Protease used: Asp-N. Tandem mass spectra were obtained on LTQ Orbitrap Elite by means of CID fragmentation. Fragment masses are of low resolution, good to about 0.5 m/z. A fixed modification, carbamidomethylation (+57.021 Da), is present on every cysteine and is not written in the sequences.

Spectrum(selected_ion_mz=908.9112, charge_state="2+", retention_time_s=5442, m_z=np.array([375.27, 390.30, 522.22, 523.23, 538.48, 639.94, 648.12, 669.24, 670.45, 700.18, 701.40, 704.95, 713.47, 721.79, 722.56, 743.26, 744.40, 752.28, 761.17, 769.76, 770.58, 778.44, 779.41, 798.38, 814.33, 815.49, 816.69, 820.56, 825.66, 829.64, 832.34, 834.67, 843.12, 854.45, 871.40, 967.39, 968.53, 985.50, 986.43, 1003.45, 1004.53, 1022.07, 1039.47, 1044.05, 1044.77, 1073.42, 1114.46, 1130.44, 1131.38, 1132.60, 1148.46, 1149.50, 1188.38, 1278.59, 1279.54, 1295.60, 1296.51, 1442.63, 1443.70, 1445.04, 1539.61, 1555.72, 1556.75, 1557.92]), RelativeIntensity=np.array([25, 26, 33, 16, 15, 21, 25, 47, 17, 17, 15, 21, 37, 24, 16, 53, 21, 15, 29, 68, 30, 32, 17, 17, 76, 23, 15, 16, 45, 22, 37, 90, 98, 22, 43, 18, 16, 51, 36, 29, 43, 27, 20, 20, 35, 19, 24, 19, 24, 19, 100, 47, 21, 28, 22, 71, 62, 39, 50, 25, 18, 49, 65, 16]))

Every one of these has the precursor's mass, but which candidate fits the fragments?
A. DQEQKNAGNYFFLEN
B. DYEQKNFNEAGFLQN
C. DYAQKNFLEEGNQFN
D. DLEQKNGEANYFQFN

A = DQEQKNAGNYFFLEN. b and y ions with a match: 20 for A, 9 for B, 7 for C and 5 for D.

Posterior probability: 99%
Matched peaks: 375.27 y3 | 522.22 y4 | 669.24 y5 | 721.79 b12^2 | 743.26 b6 | 744.40 b6 13C | 778.44 b13^2 or y13-H2O^2 | 814.33 b7 | 815.49 b7 13C | 832.34 y6 | 871.40 b8 | 967.39 b9-H2O | 985.50 b9 | 986.43 b9 13C | 1003.45 y8 | 1130.44 b10-H2O | 1131.38 b10-NH3 | 1148.46 b10 | 1149.50 b10 13C | 1188.38 y10 | 1278.59 b11-NH3 | 1279.54 b11-NH3 13C | 1295.60 b11 | 1296.51 b11 13C | 1442.63 b12 | 1555.72 b13